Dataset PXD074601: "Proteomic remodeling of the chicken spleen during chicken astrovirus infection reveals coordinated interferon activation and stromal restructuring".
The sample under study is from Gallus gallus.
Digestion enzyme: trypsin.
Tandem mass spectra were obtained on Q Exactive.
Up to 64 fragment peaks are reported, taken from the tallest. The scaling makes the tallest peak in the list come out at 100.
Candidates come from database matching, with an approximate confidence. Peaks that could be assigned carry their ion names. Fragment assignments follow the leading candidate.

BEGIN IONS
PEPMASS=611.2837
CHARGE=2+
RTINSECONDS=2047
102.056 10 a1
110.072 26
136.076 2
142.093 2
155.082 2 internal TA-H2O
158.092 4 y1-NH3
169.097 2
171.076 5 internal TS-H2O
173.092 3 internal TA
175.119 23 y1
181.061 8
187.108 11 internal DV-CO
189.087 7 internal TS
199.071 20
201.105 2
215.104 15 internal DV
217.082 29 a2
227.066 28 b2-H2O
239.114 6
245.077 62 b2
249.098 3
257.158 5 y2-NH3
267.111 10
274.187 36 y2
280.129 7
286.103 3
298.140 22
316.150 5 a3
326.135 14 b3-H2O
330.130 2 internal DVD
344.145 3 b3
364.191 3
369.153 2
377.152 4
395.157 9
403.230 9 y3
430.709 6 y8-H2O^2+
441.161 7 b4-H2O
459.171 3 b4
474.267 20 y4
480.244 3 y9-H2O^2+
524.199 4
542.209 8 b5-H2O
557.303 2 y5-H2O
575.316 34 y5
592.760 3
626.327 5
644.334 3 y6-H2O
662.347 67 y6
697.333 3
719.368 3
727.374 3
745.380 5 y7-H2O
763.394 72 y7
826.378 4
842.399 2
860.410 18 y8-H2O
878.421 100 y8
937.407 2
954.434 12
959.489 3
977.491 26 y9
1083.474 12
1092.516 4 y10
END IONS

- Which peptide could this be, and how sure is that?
  EDVDTSTAEVR
Confidence: 99%
Other candidates: none